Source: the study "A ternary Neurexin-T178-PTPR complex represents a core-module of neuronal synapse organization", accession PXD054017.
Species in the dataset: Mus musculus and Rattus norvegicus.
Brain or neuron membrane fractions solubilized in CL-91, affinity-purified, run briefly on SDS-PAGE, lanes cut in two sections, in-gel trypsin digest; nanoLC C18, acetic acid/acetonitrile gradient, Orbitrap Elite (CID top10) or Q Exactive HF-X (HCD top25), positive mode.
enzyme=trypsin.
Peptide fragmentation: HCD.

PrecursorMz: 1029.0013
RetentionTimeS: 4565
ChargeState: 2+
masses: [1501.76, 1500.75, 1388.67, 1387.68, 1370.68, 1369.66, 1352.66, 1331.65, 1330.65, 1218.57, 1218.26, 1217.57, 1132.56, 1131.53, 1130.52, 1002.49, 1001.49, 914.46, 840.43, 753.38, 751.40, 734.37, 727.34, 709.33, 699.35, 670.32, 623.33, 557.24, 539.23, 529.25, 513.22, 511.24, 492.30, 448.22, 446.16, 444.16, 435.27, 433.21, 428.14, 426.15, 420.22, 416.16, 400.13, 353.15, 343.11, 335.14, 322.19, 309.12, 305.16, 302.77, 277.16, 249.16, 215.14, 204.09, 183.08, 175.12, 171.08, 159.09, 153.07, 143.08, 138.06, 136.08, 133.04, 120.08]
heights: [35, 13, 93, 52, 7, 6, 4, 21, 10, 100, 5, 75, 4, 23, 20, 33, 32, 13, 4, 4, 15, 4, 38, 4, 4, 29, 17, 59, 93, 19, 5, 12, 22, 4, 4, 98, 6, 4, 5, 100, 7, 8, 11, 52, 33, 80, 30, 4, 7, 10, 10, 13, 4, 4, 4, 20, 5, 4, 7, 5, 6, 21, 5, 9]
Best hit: (pyro)-QAC(cam)TLLGISESYQMGIFR (confidence 0.99)
Monoisotopic mass: 2055.9758 Da; Precursor error: +6.0 ppm; Matched intensity: 71%; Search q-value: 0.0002; Residues the ladder does not order: Q1-A2
Assignments: imm. F (120.08) | imm. C(cam) (133.04) | imm. Y (136.08) | y1 (175.12) | b2 (183.08) | int(TL) (215.14) | y2-NH3 (305.16) | y2 (322.19) | b3 (343.11) | a4 (416.16) | b4-H2O (426.15) | y3 (435.27) | b4 (444.16) | y4 (492.30) | a5 (529.25) | b5-H2O (539.23) | b5 (557.24) | y5 (623.33) | b6 (670.32) | a7 (699.35) | b7-H2O (709.33) | b7 (727.34) | y6-NH3 (734.37) | y6 (751.40) | b8 (840.43) | y7 (914.46) | y8 (1001.49) | y8 13C (1002.49) | y9 (1130.52) | y9 13C (1131.53) | y10 (1217.57) | y10 13C (1218.57) | y11 (1330.65) | y12-H2O (1369.66) | y12 (1387.68) | y13 (1500.75)